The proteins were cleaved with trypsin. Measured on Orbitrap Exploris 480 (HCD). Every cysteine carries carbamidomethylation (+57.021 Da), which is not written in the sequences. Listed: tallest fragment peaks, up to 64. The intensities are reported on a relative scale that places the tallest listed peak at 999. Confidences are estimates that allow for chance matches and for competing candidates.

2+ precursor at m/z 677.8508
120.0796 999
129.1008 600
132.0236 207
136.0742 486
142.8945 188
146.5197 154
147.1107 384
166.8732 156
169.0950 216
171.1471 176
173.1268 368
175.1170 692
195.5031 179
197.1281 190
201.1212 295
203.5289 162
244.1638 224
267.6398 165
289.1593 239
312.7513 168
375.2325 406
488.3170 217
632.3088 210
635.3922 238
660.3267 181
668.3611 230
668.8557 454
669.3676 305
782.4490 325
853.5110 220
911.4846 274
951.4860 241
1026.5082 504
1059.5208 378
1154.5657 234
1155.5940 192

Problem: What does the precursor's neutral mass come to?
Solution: Subtract 1.00728 from the m/z and multiply the result by 2: 1353.687 Da.

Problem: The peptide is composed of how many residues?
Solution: It has 11 residues.

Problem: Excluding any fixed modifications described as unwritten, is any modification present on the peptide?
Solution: The answer is no.

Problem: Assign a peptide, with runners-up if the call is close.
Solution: {"VTQDEFFLTVR": "firm, 99%"}

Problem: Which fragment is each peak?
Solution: 120.0796 [immonium F], 173.1268 [a2], 175.1170 [y1], 201.1212 [b2], 375.2325 [y3], 488.3170 [y4], 635.3922 [y5], 668.8557 [p-H2O 2+], 782.4490 [y6], 911.4846 [y7], 1026.5082 [y8], 1154.5657 [y9]

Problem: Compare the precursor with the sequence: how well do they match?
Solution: Theory gives m/z 677.8537; the error is then -4.3 ppm.

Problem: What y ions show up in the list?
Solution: y1, y3, y4, y5, y6, y7, y8 and y9.